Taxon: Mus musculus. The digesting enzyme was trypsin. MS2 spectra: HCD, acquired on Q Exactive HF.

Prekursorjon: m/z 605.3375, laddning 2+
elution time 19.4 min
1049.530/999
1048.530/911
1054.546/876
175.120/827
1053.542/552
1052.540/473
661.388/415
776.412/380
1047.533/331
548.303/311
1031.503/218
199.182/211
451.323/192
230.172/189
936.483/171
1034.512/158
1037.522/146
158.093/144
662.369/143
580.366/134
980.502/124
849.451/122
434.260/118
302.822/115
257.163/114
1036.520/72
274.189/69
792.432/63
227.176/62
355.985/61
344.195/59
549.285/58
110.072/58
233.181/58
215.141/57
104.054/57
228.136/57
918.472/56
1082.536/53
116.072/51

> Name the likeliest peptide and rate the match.
(tmtpro)-ENLMGSVR
Confidence: firm, 99%

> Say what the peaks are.
y(1): 175.120
b(3): 661.388
y(7): 776.412
b(2): 548.303
b(6): 936.483
y(1)-NH3: 158.093
y(6): 662.369
b(5): 849.451
b(1): 434.260
y(2)-NH3: 257.163
y(2): 274.189
b(4): 792.432
y(3)-NH3: 344.195
y(5): 549.285
imm M: 104.054
b(6)-H2O: 918.472

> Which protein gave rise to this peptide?
Golgi SNAP receptor complex member 1 (Gosr1, O88630), residues 136 to 143.

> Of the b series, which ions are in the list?
b1, b2, b3, b4, b5 and b6.

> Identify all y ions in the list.
y1, y2, y5, y6 and y7.